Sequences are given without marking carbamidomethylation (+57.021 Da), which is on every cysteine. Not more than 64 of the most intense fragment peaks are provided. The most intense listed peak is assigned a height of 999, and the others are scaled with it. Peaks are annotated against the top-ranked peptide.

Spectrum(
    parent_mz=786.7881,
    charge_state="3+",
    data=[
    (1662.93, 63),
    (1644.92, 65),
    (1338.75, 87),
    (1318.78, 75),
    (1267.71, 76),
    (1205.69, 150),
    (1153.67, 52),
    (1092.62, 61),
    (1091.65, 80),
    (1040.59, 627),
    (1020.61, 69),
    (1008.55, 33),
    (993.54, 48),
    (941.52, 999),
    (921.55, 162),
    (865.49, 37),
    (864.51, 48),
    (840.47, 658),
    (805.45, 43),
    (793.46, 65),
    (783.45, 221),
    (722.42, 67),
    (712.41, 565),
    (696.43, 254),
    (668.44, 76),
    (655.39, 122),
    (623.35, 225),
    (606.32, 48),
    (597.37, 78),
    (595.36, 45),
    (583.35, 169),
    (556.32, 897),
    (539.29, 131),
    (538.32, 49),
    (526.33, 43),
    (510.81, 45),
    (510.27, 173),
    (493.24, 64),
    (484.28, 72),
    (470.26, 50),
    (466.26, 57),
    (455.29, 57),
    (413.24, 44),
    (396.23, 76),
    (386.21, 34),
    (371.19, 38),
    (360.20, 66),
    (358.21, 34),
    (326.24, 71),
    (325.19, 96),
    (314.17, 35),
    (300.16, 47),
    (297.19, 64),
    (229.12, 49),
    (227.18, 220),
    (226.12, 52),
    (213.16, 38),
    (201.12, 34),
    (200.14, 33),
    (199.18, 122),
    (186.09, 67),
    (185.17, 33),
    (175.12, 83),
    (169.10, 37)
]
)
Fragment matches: y1 at 175.12 | y3 at 360.20 | y5 at 556.32 | y6 at 655.39 | y7 at 712.41 | y8 at 783.45 | y9 at 840.47 | y10 at 941.52 | y11 at 1040.59 | y12 at 1153.67 | y13 at 1267.71 | y14 at 1338.75 | y18 at 1662.93 | b2 at 227.18 | b3 at 326.24 | b4 at 455.29 | b5 at 526.33 | b6 at 583.35 | b7 at 696.43 | b10 at 921.55 | b11 at 1020.61 | b12 at 1091.65 | b13 at 1205.69 | b14 at 1318.78 | y5-NH3 at 539.29 | y18-H2O at 1644.92 | y22-NH3++ at 1008.55 | a2 at 199.18 | a7 at 668.44 | int(PA) at 169.10 | int(LV-CO) at 185.17 | int(AN) at 186.09 | int(VT) at 201.12 | int(LV) at 213.16 | int(PAG) at 226.12 | int(VE) at 229.12 | int(VEA) at 300.16 | int(PAGV) at 325.19 | int(EAGL) at 371.19 | int(PAGVA) at 396.23 | int(LVEA) at 413.24 | int(PAGVAN) at 510.27
Leading candidate: LLVEAGLPAGVANIVTGAGVPVGQR (0.99)
Theoretical neutral mass: 2357.3431 Da | Precursor error: -0.3 ppm | Explained intensity: 84% | Cleavages seen: 19 of 24 | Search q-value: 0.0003 | Organism: Streptomyces rimosus

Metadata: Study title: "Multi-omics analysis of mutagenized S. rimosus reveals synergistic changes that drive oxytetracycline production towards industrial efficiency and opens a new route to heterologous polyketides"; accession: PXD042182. The sample was taken from Streptomyces rimosus subsp. rimosus. Protein cleavage by trypsin. The mass spectrometer used for acquisition was Q Exactive HF. Peaks come from MaxQuant's processed lists, in which most multiply charged fragments are given as 1+.